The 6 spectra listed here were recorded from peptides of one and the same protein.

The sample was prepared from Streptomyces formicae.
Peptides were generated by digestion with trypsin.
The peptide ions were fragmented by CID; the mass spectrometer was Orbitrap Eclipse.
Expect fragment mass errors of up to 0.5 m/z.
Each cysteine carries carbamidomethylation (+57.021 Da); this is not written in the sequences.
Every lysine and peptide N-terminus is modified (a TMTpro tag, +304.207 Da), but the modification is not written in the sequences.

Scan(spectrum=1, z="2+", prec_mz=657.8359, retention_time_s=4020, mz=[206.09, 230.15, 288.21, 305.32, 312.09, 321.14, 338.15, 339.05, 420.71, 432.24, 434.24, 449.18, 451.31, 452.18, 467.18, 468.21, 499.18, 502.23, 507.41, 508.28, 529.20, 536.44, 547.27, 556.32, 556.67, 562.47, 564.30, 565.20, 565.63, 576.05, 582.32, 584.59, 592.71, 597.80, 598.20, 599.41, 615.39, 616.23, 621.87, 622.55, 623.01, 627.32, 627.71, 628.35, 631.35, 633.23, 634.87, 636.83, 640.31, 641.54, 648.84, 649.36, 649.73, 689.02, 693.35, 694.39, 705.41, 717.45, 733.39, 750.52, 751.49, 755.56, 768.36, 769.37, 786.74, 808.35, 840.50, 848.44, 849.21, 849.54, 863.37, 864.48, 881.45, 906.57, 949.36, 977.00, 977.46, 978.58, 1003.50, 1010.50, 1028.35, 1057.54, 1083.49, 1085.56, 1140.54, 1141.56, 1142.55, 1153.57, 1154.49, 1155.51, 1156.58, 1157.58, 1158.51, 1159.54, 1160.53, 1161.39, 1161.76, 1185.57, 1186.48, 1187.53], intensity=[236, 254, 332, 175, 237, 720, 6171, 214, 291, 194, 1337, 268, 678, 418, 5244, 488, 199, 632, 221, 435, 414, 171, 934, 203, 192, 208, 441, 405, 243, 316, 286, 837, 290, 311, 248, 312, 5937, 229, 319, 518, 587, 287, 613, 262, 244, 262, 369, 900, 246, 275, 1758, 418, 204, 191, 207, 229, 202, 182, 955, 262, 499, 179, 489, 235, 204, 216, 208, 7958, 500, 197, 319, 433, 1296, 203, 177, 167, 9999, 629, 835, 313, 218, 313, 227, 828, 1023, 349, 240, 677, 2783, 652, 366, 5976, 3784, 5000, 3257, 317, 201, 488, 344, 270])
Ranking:
* ELWDEYR | 0.99
Annotated peaks:
338.15	y2
467.18	y3
582.32	y4
768.36	y5
881.45	y6
434.24	b1
547.27	b2
733.39	b3
848.44	b4
977.46	b5
1140.54	b6
321.14	y2-NH3
449.18	y3-H2O
564.30	y4-H2O
863.37	y6-H2O
705.41	a3
648.84	prec-H2O 2+
468.21	y3 isotope
769.37	y5 isotope
978.58	b5 isotope
1141.56	b6 isotope

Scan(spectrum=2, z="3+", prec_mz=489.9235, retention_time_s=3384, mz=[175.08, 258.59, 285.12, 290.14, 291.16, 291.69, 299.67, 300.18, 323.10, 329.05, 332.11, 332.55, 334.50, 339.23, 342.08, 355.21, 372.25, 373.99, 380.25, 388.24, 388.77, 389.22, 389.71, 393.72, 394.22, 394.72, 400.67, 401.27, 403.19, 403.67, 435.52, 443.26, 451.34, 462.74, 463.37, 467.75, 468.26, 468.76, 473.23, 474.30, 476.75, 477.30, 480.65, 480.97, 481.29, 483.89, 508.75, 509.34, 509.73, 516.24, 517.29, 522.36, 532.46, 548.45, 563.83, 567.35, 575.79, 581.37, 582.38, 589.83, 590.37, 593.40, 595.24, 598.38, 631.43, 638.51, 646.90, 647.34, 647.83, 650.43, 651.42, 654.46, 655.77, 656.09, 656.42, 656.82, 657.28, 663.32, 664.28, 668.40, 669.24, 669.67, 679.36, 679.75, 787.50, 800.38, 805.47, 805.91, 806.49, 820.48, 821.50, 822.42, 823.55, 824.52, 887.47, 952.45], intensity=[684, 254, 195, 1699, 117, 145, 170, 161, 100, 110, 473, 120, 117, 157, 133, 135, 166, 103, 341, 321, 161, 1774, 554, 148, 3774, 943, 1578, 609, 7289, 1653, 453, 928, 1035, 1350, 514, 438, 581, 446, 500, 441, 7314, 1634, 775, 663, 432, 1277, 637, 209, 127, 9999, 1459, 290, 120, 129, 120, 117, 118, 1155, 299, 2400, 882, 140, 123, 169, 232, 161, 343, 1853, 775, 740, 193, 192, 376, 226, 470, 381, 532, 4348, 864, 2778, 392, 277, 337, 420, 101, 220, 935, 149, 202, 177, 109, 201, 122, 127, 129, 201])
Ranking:
* YISHFPEDR | 0.99
Annotated peaks:
175.08	y1
290.14	y2
516.24	y4
258.59	y4 2+
663.32	y5
332.11	y5 2+
800.38	y6
400.67	y6 2+
468.26	b1
581.37	b2
668.40	b3
805.47	b4
403.19	b4 2+
952.45	b5
476.75	b5 2+
589.83	b7 2+
647.34	b8 2+
650.43	b3-H2O
394.22	b4-H2O 2+
483.89	prec-H2O 3+
517.29	y4 isotope
582.38	b2 isotope
651.42	b3-H2O isotope
664.28	y5 isotope
669.24	b3 isotope

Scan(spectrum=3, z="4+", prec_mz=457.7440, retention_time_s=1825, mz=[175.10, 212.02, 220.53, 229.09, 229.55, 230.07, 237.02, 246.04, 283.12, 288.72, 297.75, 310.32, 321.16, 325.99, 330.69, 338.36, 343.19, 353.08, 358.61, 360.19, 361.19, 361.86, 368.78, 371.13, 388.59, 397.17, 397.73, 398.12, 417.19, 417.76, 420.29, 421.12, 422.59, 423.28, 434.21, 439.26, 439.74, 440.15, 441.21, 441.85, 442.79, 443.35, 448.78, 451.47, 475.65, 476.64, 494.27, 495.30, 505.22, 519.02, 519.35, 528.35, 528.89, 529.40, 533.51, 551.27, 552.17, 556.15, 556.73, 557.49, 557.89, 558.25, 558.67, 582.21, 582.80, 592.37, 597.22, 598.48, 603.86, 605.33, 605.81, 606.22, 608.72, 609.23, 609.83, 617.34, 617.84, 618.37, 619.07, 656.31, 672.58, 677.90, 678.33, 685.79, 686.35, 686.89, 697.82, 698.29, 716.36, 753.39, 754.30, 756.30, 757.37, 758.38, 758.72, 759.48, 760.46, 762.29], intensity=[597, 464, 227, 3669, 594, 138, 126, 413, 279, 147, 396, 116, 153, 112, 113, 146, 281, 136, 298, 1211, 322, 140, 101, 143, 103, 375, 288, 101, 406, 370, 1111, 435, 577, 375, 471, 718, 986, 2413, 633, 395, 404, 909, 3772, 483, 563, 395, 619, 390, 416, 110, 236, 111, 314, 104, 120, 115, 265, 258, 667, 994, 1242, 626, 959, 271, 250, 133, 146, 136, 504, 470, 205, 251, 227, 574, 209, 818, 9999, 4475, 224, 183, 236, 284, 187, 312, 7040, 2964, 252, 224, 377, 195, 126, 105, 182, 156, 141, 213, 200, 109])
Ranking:
* EANGYRPAAHPNAR | 0.99
Annotated peaks:
175.10	y1
360.19	y3
434.21	b1
505.22	b2
420.29	b5 2+
617.84	b9 2+
686.35	b10 2+
440.15	y4-NH3
229.09	y4 2+ or y2-NH3
361.19	y3 isotope
441.21	y4-NH3 isotope

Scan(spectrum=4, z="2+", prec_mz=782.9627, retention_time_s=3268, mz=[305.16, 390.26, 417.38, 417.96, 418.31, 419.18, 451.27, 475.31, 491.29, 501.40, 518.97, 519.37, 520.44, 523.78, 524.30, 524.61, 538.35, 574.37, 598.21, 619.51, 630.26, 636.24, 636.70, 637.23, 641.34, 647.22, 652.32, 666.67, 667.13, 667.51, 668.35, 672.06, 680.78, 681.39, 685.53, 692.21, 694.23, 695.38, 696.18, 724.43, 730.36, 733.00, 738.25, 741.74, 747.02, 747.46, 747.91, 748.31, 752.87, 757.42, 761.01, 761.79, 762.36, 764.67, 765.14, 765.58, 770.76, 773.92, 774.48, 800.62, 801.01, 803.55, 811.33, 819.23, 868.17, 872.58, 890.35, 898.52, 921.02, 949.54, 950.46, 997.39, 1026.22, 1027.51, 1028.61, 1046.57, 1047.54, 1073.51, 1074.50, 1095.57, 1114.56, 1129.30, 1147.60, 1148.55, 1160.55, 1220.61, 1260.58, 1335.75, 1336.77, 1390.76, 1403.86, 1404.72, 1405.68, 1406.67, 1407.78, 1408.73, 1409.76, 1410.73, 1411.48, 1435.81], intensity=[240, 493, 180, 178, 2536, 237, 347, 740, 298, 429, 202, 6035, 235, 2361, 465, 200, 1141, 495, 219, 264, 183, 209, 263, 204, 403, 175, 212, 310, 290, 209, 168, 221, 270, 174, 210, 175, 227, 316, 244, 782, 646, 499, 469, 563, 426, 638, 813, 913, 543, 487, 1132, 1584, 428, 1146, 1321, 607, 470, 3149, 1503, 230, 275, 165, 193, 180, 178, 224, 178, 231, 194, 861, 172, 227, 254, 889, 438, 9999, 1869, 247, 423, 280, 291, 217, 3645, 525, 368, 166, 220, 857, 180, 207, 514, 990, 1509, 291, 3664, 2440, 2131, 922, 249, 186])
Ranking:
* LTPPQGESK | 0.99
Annotated peaks:
451.27	y1
538.35	y2
724.43	y4
949.54	y6
475.31	y6 2+
1046.57	y7
523.78	y7 2+
1147.60	y8
574.37	y8 2+
418.31	b1
519.37	b2
898.52	b6
1027.51	b7
1114.56	b8
501.40	b2-H2O
695.38	b4-H2O
390.26	a1
491.29	a2
773.92	prec-H2O 2+
419.18	b1 isotope
950.46	y6 isotope
1047.54	y7 isotope
1148.55	y8 isotope

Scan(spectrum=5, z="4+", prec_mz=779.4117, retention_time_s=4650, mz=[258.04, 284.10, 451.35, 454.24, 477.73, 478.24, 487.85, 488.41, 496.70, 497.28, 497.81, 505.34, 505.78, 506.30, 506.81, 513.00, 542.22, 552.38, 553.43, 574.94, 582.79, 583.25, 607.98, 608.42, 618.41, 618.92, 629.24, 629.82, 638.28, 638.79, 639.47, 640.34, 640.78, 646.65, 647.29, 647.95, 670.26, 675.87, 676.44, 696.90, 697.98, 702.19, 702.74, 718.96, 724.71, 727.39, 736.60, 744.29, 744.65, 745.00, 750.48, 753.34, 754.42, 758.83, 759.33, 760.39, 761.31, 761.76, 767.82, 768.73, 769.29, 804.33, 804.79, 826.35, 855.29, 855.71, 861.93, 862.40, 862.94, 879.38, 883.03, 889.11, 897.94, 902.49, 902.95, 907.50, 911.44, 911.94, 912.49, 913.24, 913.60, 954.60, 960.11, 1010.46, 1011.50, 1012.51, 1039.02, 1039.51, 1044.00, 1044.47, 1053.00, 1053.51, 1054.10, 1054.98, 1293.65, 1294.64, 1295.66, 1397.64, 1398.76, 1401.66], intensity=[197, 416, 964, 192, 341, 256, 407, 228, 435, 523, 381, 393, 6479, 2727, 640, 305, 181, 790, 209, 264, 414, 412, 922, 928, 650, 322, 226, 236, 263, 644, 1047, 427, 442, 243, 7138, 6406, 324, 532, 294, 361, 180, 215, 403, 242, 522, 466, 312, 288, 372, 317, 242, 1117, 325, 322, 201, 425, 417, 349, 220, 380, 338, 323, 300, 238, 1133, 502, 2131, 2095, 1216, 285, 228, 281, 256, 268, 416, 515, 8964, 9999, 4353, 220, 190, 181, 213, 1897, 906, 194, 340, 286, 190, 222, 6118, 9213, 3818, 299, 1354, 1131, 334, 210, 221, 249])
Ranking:
* AVHTLGAPLADGEADVPWPCNSTK | 0.99
Annotated peaks:
451.35	y1
552.38	y2
639.47	y3
753.34	y4
1010.46	y6
505.78	y6 2+
1293.65	y8
647.29	y8 2+
883.03	y13 2+
954.60	b7
861.93	b15 2+
911.94	b16 2+
960.11	b17 2+
1053.51	b18 2+
553.43	y2 isotope
640.34	y3 isotope
1011.50	y6 isotope
1294.64	y8 isotope

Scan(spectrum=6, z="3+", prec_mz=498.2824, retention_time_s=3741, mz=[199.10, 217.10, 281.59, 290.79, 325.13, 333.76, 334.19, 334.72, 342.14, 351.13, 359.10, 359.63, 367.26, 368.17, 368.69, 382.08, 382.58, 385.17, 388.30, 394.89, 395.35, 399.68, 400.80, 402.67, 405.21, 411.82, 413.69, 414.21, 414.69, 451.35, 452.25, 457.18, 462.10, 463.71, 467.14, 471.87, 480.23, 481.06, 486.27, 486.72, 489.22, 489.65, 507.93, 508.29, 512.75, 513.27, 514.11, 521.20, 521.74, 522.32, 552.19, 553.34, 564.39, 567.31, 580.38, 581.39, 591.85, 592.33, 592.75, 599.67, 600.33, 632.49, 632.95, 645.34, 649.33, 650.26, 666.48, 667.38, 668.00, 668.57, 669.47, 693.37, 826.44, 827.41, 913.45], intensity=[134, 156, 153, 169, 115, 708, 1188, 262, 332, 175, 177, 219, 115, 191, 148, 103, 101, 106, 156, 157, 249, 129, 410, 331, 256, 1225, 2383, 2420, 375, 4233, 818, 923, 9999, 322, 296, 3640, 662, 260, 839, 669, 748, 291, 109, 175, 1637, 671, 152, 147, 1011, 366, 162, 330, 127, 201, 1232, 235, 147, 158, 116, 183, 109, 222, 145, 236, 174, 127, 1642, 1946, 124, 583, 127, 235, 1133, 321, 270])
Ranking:
* TFICSEK | 0.99
Annotated peaks:
451.35	y1
580.38	y2
667.38	y3
553.34	b2
666.48	b3
826.44	b4
413.69	b4 2+
913.45	b5
457.18	b5 2+
521.74	b6 2+
512.75	b6-H2O 2+
334.19	y3 2+ or b3 2+
452.25	y1 isotope
581.39	y2 isotope

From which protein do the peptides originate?
Phosphoenolpyruvate carboxykinase [GTP] (pckG, A0A291QF74).

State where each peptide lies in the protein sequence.
TFICSEK (88-94), AVHTLGAPLADGEADVPWPCNSTK (187-210), YISHFPEDR (211-219), LTPPQGESK (263-271), EANGYRPAAHPNAR (389-402), ELWDEYR (607-613).

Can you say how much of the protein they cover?
A total of 70 of 620 residues (11%).